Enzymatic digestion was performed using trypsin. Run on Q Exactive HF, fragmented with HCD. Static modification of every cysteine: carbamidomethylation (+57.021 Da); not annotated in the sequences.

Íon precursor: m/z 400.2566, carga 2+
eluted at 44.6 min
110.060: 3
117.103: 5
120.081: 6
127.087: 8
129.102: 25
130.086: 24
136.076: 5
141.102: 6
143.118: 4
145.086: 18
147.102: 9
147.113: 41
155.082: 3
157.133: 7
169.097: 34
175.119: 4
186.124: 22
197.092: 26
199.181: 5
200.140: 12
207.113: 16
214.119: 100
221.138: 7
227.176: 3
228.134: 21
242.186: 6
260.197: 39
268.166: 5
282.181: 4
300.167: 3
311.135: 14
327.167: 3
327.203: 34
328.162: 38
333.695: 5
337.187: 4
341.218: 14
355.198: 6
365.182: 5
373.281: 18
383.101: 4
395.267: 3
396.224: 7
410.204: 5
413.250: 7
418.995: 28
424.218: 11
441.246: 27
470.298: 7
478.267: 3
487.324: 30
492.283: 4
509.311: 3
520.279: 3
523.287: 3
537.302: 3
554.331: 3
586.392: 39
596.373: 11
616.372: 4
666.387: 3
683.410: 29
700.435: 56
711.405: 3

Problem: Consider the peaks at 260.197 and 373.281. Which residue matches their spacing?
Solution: The gap comes to 113.084. The residue that fits is leucine or isoleucine (L/I), residue mass 113.084.

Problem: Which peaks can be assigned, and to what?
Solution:
mz,ion
129.102,y1-H2O
130.086,y1-NH3
147.113,y1
186.124,a2
197.092,b2-NH3
199.181,int(LL-CO)
200.140,int(NL-CO)
214.119,b2
227.176,int(LL)
228.134,int(NL)
242.186,y2-H2O
260.197,y2
327.203,int(VNL)
328.162,int(NVN)
341.218,int(NLL)
373.281,y3
410.204,b4-NH3
441.246,int(NVNL)
470.298,y4-NH3
487.324,y4
523.287,b5-NH3
586.392,y5
683.410,y6-NH3
700.435,y6

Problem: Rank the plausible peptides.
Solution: VNVNLLK - 0.99

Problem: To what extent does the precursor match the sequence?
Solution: Referenced to the computed m/z of 400.2554, the error is +2.9 ppm.